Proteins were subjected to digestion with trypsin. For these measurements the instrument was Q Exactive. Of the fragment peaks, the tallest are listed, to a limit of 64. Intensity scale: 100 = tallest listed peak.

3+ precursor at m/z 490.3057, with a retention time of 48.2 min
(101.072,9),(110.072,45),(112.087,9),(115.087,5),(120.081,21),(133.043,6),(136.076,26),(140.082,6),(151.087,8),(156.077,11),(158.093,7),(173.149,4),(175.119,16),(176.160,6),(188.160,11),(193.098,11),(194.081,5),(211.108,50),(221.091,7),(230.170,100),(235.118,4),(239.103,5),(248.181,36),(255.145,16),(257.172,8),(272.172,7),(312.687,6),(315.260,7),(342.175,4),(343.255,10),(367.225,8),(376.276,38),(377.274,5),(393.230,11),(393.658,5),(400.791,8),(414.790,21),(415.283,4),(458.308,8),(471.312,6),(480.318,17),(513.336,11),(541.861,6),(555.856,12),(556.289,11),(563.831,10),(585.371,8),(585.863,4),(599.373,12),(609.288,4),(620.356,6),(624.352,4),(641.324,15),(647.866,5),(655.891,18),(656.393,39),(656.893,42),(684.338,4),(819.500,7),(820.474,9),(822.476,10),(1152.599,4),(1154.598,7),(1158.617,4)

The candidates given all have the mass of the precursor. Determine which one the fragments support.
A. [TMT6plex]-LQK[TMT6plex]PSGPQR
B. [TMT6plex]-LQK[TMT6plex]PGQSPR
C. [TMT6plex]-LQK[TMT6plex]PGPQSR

B fits best. Matched b and y ions: 6 for A, 8 for B and 6 for C.

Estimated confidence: confident, 99%
Interpreted peaks:
230.170  tag ion
414.790  b_3++
175.119  y_1+
255.145  y_2-NH3+
555.856  b_6++
599.373  b_7++
343.255  b_1+
563.831  y_8++
101.072  imm. Q
112.087  imm. R-NH3
158.093  y_1-NH3+
315.260  a_1+
272.172  y_2+
471.312  b_2+
342.175  y_3-NH3+